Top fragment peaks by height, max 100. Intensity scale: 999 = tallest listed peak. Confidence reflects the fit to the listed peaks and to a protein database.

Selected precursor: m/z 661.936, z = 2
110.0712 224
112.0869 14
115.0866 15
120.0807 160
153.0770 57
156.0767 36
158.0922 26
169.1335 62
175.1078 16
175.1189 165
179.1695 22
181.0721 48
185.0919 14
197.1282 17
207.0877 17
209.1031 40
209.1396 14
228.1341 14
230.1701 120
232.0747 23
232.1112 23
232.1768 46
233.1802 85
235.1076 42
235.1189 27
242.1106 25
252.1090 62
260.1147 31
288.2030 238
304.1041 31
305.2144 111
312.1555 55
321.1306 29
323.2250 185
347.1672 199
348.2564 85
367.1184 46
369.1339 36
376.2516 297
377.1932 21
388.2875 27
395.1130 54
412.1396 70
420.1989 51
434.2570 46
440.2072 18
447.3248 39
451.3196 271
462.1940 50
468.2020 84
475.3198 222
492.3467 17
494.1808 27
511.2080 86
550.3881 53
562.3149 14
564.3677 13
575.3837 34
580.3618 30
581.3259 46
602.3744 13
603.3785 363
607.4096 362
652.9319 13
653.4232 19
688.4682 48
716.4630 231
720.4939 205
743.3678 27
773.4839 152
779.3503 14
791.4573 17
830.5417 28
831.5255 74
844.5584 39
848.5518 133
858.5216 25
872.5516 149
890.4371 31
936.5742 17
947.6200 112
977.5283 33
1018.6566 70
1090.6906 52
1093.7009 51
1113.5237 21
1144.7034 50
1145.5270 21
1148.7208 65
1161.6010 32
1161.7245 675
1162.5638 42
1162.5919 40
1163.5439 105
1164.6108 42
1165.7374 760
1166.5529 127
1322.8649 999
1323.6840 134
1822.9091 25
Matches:
- [TMTpro]-AVQIGVK[TMTpro] [99%]
PTMs: a TMTpro tag on the N-terminus and a TMTpro tag on K7
Molecular formula: C48[13C]14H109N11[15N]4O15
Calculated monoisotopic mass: 1321.8579 Da
Matched intensity: 42%
Bond coverage: 6 of 6
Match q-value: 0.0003
Observed mass: 1321.857 Da
Order not shown by the fragments: none
Marked peaks: 451.3196: y1 | 550.3881: y2 | 607.4096: y3 | 720.4939: y4 | 848.5518: y5 | 947.6200: y6 | 376.2516: b1 | 475.3198: b2 | 603.3785: b3 | 716.4630: b4 | 773.4839: b5 | 872.5516: b6 | 831.5255: y5-NH3 | 348.2564: a1 | 447.3248: a2 | 575.3837: a3 | 688.4682: a4 | 844.5584: a6 | 652.9319: p-H2O(2+) | 653.4232: p-NH3(2+) | 1322.8649: p | 305.2144: tag ion

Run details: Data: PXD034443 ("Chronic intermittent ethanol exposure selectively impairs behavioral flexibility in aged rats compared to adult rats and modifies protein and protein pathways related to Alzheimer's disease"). Derived from Rattus norvegicus. Conditions of this sample: material: hippocampus; time: aged (70 weeks old at start); tmt mix: ethanol gavage and water gavage rats; fraction: 15. The digesting enzyme was trypsin. Measured on Q Exactive HF.